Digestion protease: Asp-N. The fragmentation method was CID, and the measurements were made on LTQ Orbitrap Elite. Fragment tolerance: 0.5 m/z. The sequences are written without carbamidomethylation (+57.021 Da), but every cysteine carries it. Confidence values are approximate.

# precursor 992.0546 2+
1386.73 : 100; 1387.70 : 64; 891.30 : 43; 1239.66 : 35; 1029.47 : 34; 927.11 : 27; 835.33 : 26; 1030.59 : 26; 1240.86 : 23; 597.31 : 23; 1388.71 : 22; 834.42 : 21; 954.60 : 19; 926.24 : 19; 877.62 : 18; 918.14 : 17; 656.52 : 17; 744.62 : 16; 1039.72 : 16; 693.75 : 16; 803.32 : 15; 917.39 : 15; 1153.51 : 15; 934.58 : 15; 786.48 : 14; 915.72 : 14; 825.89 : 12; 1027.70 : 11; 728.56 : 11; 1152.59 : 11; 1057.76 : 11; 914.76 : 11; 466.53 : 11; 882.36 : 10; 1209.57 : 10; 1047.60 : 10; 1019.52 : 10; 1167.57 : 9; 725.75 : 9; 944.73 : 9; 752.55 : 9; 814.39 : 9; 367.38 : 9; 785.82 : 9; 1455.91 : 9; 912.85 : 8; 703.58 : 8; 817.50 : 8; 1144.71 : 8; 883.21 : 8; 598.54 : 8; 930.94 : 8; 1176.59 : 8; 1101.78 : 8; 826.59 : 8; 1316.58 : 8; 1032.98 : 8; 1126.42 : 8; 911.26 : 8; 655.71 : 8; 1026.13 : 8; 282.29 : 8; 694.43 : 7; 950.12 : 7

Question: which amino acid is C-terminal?
It is leucine or isoleucine (L/I).

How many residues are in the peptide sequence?
Peptide length = 19 residues.

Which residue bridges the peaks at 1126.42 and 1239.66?
The separation is 113.24, consistent with leucine or isoleucine (L/I) at residue mass 113.08.

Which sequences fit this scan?
DNARKASATNPLFPLAIAL (high, 99%)

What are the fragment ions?
ion	m/z
b13	1386.73
b13 iso1	1387.70
b17^2	891.30
b12	1239.66
b10	1029.47
b10 iso1	1030.59
y6	597.31
y9	954.60
y17^2	877.62
b6	656.52
y7	744.62
y18^2	934.58
a8	786.48
y11-NH3	1152.59
b8	814.39
b11	1126.42